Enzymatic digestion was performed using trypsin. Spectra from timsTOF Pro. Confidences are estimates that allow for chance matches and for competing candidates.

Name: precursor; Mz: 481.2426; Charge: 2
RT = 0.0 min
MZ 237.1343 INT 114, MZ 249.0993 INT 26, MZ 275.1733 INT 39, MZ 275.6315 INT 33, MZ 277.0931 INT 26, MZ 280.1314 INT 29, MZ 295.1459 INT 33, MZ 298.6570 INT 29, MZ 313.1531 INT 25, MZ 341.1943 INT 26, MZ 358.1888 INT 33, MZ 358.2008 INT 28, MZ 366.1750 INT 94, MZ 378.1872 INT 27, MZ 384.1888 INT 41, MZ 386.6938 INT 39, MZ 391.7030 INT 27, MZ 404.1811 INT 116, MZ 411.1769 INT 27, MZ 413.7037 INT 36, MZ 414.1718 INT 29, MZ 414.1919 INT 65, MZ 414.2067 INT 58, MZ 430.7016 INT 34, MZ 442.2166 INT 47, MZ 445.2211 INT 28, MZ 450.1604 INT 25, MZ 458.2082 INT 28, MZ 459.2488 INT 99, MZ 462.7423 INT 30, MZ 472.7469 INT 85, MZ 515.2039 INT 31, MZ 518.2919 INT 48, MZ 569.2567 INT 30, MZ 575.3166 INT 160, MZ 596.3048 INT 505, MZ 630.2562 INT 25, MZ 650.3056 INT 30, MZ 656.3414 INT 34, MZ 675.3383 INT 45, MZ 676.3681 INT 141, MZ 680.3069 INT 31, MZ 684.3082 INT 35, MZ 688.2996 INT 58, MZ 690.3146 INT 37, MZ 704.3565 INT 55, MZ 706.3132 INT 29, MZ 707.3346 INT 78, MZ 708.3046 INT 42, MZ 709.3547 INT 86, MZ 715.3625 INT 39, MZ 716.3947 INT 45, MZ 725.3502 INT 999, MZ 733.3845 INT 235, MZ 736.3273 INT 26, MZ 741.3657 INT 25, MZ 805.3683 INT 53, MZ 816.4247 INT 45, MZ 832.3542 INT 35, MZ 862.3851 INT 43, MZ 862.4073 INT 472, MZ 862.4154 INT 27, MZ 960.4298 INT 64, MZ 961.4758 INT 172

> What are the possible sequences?
VHEHFHR, 0.95

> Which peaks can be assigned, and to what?
237.1343 b2; 298.6570 y4++; 366.1750 b3; 442.2166 y3-NH3; 459.2488 y3; 596.3048 y4; 650.3056 b5; 707.3346 y5-H2O; 725.3502 y5; 862.4073 y6; 961.4758 precursor

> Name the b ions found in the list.
b2, b3 and b5.